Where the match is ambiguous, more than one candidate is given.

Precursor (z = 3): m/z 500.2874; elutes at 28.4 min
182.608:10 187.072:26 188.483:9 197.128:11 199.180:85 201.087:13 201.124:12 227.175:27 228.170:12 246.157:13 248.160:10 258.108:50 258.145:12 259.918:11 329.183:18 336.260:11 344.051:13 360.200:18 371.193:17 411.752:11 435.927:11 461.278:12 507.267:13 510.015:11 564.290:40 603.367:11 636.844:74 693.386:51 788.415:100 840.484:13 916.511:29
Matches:
1. LLGEAVKPAEKSEK (confidence 90%)
Formula: C66H115N17O22
Calculated mass: 1497.8403 Da
Share of listed intensity explained: 68%
Backbone bonds with an ion: 4 of 13
Source protein: Lipoprotein (CT1658, Q8KBX4)
Position in protein: 60-73
Taxon: Chlorobaculum tepidum
Peak identities: 788.415 (y7) | 199.180 (a2) | 636.844 (y12^2) | 693.386 (y13^2) | 258.108 (GEA internal) | 916.511 (y8) | 227.175 (b2) | 187.072 (GE internal) | 329.183 (AEK internal) | 371.193 (LGEA internal) | 201.087 (EA internal) | 258.145 (y2-H2O) | 228.170 (VK internal)

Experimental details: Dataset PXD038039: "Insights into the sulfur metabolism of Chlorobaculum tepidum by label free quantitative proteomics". Sample: Chlorobaculum tepidum TLS. Conditions of this sample: material: extracellular sulfur globules; time: 20 hours post incubation. The digesting enzyme was trypsin. Fragmentation type: HCD.